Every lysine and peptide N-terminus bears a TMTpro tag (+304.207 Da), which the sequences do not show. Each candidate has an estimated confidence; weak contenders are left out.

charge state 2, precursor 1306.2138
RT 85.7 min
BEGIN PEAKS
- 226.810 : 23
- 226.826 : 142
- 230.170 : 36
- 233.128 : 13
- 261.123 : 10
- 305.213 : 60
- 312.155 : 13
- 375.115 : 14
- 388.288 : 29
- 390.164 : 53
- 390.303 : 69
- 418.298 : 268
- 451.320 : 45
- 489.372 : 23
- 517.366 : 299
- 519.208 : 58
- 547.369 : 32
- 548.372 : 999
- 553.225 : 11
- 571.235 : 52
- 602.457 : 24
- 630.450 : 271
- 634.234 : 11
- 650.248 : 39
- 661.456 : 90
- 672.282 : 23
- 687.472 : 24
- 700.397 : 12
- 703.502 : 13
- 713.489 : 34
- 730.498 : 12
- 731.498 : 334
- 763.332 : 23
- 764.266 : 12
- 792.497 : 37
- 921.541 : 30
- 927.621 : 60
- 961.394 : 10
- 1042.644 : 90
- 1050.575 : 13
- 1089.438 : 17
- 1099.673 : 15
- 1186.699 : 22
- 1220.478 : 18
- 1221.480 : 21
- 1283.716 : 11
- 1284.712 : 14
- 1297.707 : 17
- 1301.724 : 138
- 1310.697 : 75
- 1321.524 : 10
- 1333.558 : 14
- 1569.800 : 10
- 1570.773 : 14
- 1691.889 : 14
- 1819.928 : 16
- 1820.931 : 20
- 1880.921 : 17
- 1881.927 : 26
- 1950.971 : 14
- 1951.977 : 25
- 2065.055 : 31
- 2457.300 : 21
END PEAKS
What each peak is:
  233.128 PY-CO internal
  261.123 PY internal
  305.213 tag ion
  312.155 PVD internal
  375.115 DGSD internal
  390.164 PYE internal
  390.303 a1
  418.298 b1
  451.320 y1
  489.372 a2
  517.366 b2
  519.208 PYEE internal
  548.372 y2
  571.235 PVDGSD internal
  602.457 a3
  630.450 b3
  650.248 PYEEM internal
  661.456 y3
  703.502 a4
  713.489 b4-H2O
  731.498 b4
  763.332 PYEEMI internal
  792.497 y4
  921.541 y5
  927.621 b6
  1042.644 b7
  1050.575 y6
  1099.673 b8
  1186.699 b9
  1283.716 b10-H2O
  1284.712 b10-H2O M+1
  1297.707 precursor-NH3 2+
  1301.724 b10
  1310.697 y8
  1819.928 b14
  1820.931 b14 M+1
  1880.921 y14
  1881.927 y14 M+1
  1950.971 b15
  1951.977 b15 M+1
Best hit: LVITPVDGSDPYEEMIPK [very strong, 99%]
Mods: only the fixed ones
Chemical formula: C106[13C]14H193N21[15N]4O36S
Calculated mass: 2610.4112 Da
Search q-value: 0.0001
Order not fixed by the main ion series: P5-V6, P11-Y12

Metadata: Enzyme used for proteolysis: trypsin. Tandem mass spectra were obtained on Orbitrap Fusion Lumos.